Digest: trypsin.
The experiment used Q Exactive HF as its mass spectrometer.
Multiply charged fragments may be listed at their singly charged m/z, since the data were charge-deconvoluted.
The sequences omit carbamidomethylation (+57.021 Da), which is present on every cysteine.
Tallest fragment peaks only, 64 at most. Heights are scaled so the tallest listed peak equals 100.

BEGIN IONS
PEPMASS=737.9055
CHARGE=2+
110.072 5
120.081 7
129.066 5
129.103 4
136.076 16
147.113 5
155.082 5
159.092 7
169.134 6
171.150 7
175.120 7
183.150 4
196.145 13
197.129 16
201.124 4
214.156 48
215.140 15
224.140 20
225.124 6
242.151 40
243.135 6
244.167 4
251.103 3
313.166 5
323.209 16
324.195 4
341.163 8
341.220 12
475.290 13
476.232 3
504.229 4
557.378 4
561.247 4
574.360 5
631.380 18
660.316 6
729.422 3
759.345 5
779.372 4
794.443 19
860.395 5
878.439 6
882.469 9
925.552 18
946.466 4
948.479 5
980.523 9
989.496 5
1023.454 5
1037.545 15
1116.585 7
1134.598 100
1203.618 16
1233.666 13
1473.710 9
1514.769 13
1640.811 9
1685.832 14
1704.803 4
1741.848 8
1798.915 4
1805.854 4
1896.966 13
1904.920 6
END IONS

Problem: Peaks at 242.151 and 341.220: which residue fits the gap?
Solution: Subtraction gives 99.069, which matches the residue mass of valine (V) (99.068).

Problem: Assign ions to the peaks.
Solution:
147.113,y1
475.290,y5
574.360,y6
631.380,y7
794.443,y8
980.523,y9
1037.545,y10
1134.598,y11
1233.666,y12
242.151,b2
341.220,b3
129.103,y1-H2O
1116.585,y11-H2O
224.140,b2-H2O
225.124,b2-NH3
323.209,b3-H2O
324.195,b3-NH3
214.156,a2
155.082,internal PG
169.134,internal VP-CO
197.129,internal VP
341.163,internal PGW
504.229,internal PGWY
561.247,internal PGWYG
660.316,internal PGWYGV
136.076,imm(Y)
159.092,imm(W)

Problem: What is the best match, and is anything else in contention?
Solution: QIVPGWYGVGTGLK (prob. 99%)

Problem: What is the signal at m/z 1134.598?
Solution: At m/z 1134.598 the ion is y11, which denotes the last 11 residues (PGWYGVGTGLK), charge 1+.

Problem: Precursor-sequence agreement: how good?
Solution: Error in ppm: -1.1 (calculated m/z 737.9063).

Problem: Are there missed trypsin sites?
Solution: No missed cleavages.